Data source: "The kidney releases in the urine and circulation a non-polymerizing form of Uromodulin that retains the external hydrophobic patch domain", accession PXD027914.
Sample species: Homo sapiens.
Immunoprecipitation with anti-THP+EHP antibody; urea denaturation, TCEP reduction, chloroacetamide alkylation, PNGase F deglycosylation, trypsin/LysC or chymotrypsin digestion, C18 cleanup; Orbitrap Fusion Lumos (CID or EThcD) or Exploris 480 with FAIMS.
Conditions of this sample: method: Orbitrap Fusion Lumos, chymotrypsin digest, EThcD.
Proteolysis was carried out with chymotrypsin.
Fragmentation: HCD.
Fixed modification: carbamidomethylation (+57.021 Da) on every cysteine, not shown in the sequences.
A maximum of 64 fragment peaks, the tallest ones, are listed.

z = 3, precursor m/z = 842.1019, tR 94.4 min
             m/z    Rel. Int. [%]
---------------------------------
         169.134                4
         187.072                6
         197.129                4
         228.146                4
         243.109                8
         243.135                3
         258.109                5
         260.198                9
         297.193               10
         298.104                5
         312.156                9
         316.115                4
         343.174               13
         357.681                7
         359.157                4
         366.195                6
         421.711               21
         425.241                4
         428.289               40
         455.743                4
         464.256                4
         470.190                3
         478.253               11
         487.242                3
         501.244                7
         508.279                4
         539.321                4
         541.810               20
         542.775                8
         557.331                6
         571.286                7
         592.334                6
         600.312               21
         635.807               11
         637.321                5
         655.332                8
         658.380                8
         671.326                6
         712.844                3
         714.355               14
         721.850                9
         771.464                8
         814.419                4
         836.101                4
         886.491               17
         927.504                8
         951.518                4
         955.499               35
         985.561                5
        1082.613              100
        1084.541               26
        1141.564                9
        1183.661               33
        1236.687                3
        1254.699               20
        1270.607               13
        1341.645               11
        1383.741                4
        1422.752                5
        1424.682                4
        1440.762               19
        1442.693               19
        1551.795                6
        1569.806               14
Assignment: RADGTVNQIEGEATPVN(+0.98)LTEPAKL
Estimated confidence: 99%
Modified residues: deamidation on N17
Elemental formula: C107H178N30O40
Calculated mass: 2523.2817 Da
Matched intensity: 95%
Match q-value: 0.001
Interpreted peaks:
169.134 → int. PV-CO
187.072 → int. AD
197.129 → int. PV
228.146 → b(2)
243.109 → int. NQ
243.135 → int. IE
258.109 → int. GEA
260.198 → y(2)
297.193 → int. PAK
298.104 → int. EGE-H2O
312.156 → int. PVN(+0.98)
316.115 → int. EGE
343.174 → b(3)
357.681 → b(7)^2+
359.157 → int. GEAT
421.711 → b(8)^2+
425.241 → int. PVN(+0.98)L
428.289 → y(4)
478.253 → b(9)^2+
501.244 → b(5)
539.321 → y(5)-H2O
541.810 → y(10)^2+
542.775 → b(10)^2+
557.331 → y(5)
571.286 → b(11)^2+
592.334 → y(11)^2+
600.312 → b(6)
635.807 → b(12)^2+
655.332 → int. PVN(+0.98)LTE
658.380 → y(6)
671.326 → b(13)^2+
712.844 → b(14)-H2O^2+
714.355 → b(7)
721.850 → b(14)^2+
771.464 → y(7)
836.101 → parent-H2O^3+
886.491 → y(8)
927.504 → a(9)
955.499 → b(9)
985.561 → y(9)
1082.613 → y(10)
1084.541 → b(10)
1141.564 → b(11)
1183.661 → y(11)
1236.687 → y(12)-H2O
1254.699 → y(12)
1270.607 → b(12)
1341.645 → b(13)
1383.741 → y(13)
1422.752 → y(14)-H2O
1424.682 → b(14)-H2O
1440.762 → y(14)
1442.693 → b(14)
1551.795 → y(15)-H2O
1569.806 → y(15)